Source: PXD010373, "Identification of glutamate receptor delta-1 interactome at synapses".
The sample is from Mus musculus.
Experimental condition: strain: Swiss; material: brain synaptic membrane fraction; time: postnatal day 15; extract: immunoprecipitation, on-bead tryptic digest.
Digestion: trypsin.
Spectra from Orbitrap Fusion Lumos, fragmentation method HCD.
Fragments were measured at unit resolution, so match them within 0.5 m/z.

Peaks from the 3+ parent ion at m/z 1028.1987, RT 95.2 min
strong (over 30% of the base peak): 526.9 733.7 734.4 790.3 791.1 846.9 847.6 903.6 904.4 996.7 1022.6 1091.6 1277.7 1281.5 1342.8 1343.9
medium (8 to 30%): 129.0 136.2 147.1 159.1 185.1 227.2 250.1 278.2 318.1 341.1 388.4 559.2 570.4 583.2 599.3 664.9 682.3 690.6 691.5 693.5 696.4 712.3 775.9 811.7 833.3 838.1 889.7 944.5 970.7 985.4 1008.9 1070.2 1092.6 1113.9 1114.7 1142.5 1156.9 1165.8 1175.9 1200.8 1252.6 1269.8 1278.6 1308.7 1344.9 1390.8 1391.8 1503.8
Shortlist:
- RNETSVIDHIGEDLLIWFSGPGEEKLK 0.99
Formula: C138H216N36O44; Calculated monoisotopic mass: 3081.5771 Da; Precursor error: -0.9 ppm; Neutral mass: 3081.574 Da; Order taken from the database: R1-N2, E3-H9, G11-D13, G20-E24, K25-L26
Ion assignments:
129.0 → a1 or y1-H2O
136.2 → b2²⁺
147.1 → y1
159.1 → immonium W
388.4 → y3
526.9 → b9²⁺
570.4 → b5-H2O
583.2 → b10²⁺
664.9 → b17³⁺
733.7 → b13²⁺
790.3 → b14²⁺
838.1 → b15-H2O²⁺
846.9 → b15²⁺
903.6 → b16²⁺
944.5 → y9
996.7 → b17²⁺
1022.6 → precursor-H2O³⁺
1070.2 → b18²⁺
1091.6 → y10
1092.6 → y10 isotope
1113.9 → b19²⁺
1142.5 → y20²⁺ or b20²⁺
1277.7 → y11
1278.6 → y11 isotope
1390.8 → y12
1391.8 → y12 isotope
1503.8 → y13